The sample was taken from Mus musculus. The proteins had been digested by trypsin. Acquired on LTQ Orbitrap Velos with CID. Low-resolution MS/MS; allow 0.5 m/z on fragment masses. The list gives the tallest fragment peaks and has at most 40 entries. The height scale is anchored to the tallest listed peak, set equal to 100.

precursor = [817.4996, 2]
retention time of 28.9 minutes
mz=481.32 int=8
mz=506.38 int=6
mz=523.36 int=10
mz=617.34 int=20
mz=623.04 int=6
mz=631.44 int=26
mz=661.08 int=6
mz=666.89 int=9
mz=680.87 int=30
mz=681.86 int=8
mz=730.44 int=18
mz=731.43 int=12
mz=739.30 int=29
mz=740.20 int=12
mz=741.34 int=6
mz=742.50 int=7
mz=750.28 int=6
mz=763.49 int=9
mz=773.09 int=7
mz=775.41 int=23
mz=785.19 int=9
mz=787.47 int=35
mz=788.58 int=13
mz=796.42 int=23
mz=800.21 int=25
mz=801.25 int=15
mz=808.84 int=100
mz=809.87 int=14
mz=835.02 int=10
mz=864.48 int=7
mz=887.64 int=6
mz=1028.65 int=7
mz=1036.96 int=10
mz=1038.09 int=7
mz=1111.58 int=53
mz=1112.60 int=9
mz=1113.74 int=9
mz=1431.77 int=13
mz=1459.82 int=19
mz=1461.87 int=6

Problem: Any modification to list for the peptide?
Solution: Yes, it bears a TMT 6/10/11-plex tag on the N-terminus.

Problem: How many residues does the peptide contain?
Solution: The peptide has 12 residues.

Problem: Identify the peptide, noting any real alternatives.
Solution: [TMT6plex]-HRPLNLGPFVVR
Estimated probability: 99%
Next best: -

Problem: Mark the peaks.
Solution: 617.34 y5; 787.47 y7; 1111.58 y10; 523.36 b2; 631.44 b9²⁺; 680.87 b10²⁺; 1459.82 b11; 730.44 b11²⁺; 506.38 b2-NH3; 808.84 precursor-H2O²⁺; 788.58 y7 isotope; 1112.60 y10 isotope

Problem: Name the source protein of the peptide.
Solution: Large ribosomal subunit protein uL1m (Mrpl1, Q99N96), residues 286 to 297.

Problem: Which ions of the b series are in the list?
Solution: b2, b9, b10 and b11.

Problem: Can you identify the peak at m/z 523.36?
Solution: The ion at m/z 523.36 is b2, corresponding to the first 2 residues (HR), charge 1+.

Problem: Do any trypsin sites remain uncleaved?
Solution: No.